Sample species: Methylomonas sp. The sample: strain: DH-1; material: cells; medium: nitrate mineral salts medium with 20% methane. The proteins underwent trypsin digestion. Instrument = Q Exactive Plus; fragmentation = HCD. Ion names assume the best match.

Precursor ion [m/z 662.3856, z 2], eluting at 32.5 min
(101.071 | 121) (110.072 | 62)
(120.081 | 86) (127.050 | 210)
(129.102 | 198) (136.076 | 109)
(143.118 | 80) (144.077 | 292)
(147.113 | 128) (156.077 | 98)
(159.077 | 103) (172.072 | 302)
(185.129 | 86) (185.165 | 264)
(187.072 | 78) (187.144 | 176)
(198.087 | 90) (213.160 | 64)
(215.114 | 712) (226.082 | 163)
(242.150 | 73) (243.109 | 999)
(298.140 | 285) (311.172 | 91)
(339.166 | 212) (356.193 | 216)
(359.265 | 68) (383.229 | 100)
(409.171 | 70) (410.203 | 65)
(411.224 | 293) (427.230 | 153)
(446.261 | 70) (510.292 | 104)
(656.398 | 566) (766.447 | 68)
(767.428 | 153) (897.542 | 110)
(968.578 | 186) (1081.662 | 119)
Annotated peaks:
147.113: y1
359.265: y3
656.398: y6
897.542: y8
968.578: y9
1081.662: y10
172.072: b1
243.109: b2
356.193: b3
427.230: b4
129.102: y1-18
766.447: y7-18
767.428: y7-17
226.082: b2-17
339.166: b3-17
410.203: b4-17
144.077: a1
215.114: a2
185.129: AL internal
185.165: IV-28 internal
213.160: IV internal
242.150: LQ internal
298.140: PAE internal
411.224: PAEI internal
510.292: PAEIV internal
101.071: imm Q
Top candidate: (+57.02)-NALALQPAEIVK, probability 70%